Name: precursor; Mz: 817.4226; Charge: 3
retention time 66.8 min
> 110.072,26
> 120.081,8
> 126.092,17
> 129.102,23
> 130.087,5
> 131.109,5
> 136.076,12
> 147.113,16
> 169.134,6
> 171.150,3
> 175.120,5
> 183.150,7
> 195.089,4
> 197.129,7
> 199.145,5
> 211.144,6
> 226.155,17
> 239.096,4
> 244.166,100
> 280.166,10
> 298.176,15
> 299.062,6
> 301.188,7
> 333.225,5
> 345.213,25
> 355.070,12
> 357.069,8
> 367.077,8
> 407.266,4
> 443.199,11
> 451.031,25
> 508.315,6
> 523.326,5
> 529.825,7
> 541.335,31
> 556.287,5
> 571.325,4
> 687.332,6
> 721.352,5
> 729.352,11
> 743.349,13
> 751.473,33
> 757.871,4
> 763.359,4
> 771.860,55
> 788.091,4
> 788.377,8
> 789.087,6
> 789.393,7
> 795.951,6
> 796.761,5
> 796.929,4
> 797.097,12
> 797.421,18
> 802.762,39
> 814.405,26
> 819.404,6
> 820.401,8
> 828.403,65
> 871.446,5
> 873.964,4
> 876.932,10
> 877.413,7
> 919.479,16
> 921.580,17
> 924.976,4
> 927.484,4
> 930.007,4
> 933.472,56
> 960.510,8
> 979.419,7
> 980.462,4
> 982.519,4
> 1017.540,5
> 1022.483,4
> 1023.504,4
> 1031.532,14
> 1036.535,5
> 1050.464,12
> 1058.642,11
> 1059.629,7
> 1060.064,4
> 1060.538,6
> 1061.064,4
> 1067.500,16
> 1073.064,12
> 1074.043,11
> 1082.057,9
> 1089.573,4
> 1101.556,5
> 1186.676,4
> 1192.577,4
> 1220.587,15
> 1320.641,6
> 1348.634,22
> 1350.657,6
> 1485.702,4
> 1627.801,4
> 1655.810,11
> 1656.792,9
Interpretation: GRNDLMEYAK[Malonyl]QHGIPIPVTPK - secure, 99%
Mods: malonylation on K10
Molecular formula: C108H172N30O33S
Error: +1.5 ppm
Intensity explained: 35%
Bond coverage: 13 of 20
Annotation: y1 = 147.113, y2 = 244.166, y3 = 345.213, y5 = 541.335, y7 = 751.473, y9 = 921.580, y10 = 1058.642, y10^2+ = 529.825, y11 = 1186.676, b4 = 443.199, b5 = 556.287, b6 = 687.332, b8 = 979.419, b9 = 1050.464, y1-H2O = 129.102, y1-NH3 = 130.087, y2-H2O = 226.155, y5-H2O = 523.326, y15-NH3^2+ = 873.964, internal PVT-H2O = 280.166, internal PVT = 298.176, internal PIPV = 407.266, internal PIPVT = 508.315, H immonium = 110.072, Y immonium = 136.076

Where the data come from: Biological source: Mus musculus. The sample: material: liver; genotype: Acsf3 knockdown (sh-Acsf3); time: 21 hour; extract: anti-malonyl-lysine antibody enrichment; spike-in: heavy SILAC liver reference mix. Proteins were cut into peptides with trypsin. Fragmentation by HCD; spectra measured on Orbitrap Exploris 480.